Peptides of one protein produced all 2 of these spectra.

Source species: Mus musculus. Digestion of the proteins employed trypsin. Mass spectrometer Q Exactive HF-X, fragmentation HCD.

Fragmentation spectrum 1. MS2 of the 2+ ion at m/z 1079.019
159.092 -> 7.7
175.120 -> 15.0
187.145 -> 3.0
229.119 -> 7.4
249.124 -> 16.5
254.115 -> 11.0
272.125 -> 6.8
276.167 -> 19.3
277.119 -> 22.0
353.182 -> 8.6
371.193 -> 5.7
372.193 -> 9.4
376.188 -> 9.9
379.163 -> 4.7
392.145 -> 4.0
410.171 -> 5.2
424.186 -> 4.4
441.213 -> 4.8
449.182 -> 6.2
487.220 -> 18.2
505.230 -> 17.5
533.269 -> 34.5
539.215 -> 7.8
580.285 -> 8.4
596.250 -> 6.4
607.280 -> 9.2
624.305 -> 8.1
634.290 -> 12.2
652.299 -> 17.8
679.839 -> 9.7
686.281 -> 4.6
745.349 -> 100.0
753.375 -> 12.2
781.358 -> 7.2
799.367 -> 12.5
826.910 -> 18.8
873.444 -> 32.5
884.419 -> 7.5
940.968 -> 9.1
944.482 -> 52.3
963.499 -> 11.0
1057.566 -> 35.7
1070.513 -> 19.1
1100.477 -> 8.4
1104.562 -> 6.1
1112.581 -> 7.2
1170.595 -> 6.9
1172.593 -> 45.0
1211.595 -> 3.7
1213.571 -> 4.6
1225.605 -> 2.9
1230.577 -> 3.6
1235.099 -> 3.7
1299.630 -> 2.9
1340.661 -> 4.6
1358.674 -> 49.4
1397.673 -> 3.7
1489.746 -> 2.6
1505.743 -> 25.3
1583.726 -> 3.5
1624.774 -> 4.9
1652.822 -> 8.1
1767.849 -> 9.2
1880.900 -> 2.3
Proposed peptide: EFLDFFWDIAKPDQETR, 99%
Fragment annotation: y_6 at 745.35; y_8 at 944.48; y_11 at 1358.67; y_10 at 1172.59; y_9 at 1057.57; y_4 at 533.27; y_7 at 873.44; y_12 at 1505.74; b_2 at 277.12; y_2 at 276.17; prec-NH3++ at 1070.51; y_13++ at 826.91; b_4-H2O at 487.22; b_5 at 652.30; b_4 at 505.23; a_2 at 249.12; y_1 at 175.12; b_6 at 799.37; b_5-H2O at 634.29; y_12++ at 753.38; int(FLD) at 376.19; y_11++ at 679.84; b_3-H2O at 372.19; y_14 at 1767.85; y_15++ at 940.97; b_8 at 1100.48; y_13 at 1652.82; a_5 at 624.31; immonium W at 159.09; y_14++ at 884.42; int(LD) at 229.12; b_6-H2O at 781.36; int(DFFW) at 596.25; int(FWD) at 449.18; int(DFF) at 410.17; b_13 at 1624.77; y_11-H2O at 1340.66

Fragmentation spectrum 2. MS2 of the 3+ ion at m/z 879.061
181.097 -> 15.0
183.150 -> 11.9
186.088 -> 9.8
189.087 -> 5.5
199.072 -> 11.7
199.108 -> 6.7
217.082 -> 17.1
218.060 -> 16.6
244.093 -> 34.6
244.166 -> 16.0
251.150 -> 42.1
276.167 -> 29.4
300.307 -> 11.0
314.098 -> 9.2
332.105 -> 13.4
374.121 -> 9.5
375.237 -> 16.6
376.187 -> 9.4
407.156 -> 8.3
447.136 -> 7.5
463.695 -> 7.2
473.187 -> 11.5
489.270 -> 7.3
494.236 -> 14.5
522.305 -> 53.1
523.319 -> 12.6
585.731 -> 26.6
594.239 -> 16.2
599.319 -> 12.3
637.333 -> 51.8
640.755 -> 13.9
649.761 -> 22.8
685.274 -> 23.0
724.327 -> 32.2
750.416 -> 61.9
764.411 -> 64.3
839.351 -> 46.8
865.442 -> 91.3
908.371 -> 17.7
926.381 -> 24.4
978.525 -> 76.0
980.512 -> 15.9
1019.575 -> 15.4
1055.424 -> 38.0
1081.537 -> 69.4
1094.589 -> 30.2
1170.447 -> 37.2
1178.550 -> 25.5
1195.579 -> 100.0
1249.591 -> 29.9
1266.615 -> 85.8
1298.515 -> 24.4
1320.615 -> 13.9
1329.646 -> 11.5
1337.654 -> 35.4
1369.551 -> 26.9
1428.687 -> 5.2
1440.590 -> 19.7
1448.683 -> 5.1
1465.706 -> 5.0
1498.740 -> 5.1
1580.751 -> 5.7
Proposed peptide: LHGADTEDSEDQAANCLDLDFVTR, 99%
Fragment annotation: y_10 at 1195.58; y_7 at 865.44; y_11 at 1266.62; y_8 at 978.53; y_9 at 1081.54; y_6 at 750.42; y_4 at 522.31; y_5 at 637.33; b_8 at 839.35; b_2 at 251.15; b_10 at 1055.42; b_11 at 1170.45; y_12 at 1337.65; int(DQ) at 244.09; b_7 at 724.33; y_11-NH3 at 1249.59; y_2 at 276.17; b_13 at 1369.55; b_11++ at 585.73; y_10-NH3 at 1178.55; b_9 at 926.38; b_12 at 1298.52; b_13++ at 685.27; b_12++ at 649.76; b_14 at 1440.59; b_9-H2O at 908.37; int(DT) at 217.08; int(NC) at 218.06; y_3 at 375.24; b_5 at 494.24; b_12-H2O++ at 640.76; y_12-NH3 at 1320.62; int(DT-H2O) at 199.07; int(AN) at 186.09; int(LDF) at 376.19; int(DSED) at 447.14; b_9++ at 463.70; y_14 at 1580.75; int(DT-CO) at 189.09; y_13-NH3 at 1448.68; y_13 at 1465.71

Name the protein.
Myb-binding protein 1A (Mybbp1a, Q7TPV4).

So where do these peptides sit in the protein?
EFLDFFWDIAKPDQETR (32-48), LHGADTEDSEDQAANCLDLDFVTR (948-971).

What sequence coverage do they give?
Sequence coverage is 3% (41 of 1344 residues).